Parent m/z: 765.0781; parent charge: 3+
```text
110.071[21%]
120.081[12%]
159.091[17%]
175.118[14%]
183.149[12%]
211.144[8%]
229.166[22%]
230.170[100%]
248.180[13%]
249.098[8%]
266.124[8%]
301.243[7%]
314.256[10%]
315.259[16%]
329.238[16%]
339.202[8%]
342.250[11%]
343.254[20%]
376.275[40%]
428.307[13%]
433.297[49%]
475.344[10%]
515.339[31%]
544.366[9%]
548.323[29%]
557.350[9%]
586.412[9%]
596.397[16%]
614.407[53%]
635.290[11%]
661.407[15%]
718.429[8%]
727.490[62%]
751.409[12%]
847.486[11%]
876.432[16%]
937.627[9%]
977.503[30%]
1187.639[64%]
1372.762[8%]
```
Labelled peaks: 230.17 tag ion, 376.28 y1+, 475.34 y2+, 635.29 b3+, 718.43 y4+, 876.43 b5+
Likeliest peptide: [TMT6plex]-EEM[Oxidation]LQMQDIVLNEVK[TMT6plex]
Conf.: 0.90
Modifications: a TMT 6/10/11-plex tag on the N-terminus, oxidation on M3 and a TMT 6/10/11-plex tag on K15
Elemental formula: C93[13C]8H171N21[15N]2O32S2
Monoisotopic mass: 2292.2111 Da
Mass error: +0.6 ppm
Share of listed intensity explained: 22%
Bonds covered: 5 of 14
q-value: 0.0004
Measured neutral mass: 2292.212 Da

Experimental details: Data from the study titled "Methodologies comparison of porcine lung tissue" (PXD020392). This sample is of Sus scrofa domesticus origin. The sample: material: lung tissue; tmt mix: control and hydrogen sulfide inhalation lung samples; fraction: fraction 4. Digestion enzyme: trypsin. Fragmentation was carried out by HCD, with Orbitrap Fusion Lumos as the instrument.